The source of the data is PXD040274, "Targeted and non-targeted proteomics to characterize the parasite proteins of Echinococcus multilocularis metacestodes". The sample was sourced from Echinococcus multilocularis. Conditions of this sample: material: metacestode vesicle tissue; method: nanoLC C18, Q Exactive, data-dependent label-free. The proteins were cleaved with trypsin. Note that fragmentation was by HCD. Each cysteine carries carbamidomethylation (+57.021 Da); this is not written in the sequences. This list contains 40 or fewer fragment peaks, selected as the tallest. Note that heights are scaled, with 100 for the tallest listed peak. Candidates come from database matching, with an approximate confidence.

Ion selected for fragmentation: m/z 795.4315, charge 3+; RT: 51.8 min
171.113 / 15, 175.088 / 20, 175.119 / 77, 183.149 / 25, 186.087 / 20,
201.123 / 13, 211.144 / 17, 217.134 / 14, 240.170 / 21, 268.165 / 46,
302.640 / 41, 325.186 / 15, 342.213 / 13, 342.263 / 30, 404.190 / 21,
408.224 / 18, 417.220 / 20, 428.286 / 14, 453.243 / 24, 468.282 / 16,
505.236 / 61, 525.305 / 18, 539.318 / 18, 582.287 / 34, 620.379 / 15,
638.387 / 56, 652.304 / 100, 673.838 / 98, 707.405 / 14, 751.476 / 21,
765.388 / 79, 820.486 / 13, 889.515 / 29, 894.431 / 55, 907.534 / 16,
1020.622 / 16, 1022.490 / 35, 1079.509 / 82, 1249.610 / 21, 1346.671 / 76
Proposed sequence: IGPLSAVLSSIPGLGQELFTNDR
Posterior probability: 99%
Chemical formula: C106H174N28O34
Calculated mass: 2383.2747 Da
Error: -0.9 ppm
Backbone bonds with an ion: 16 of 22
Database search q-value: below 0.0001
Neutral mass: 2383.273 Da
Assignments: 175.119 [y1], 404.190 [y3], 505.236 [y4], 652.304 [y5], 765.388 [y6], 894.431 [y7], 1022.490 [y8], 1079.509 [y9], 1249.610 [y11], 1346.671 [y12], 673.838 [y12^2+], 171.113 [b2], 268.165 [b3], 468.282 [b5], 539.318 [b6], 638.387 [b7], 751.476 [b8], 620.379 [b7-H2O], 820.486 [b9-H2O], 240.170 [a3], 183.149 [internal-PL-CO], 186.087 [internal-GQ], 201.123 [internal-LS], 211.144 [internal-PL], 325.186 [internal-PGLG], 453.243 [internal-PGLGQ], 582.287 [internal-PGLGQE]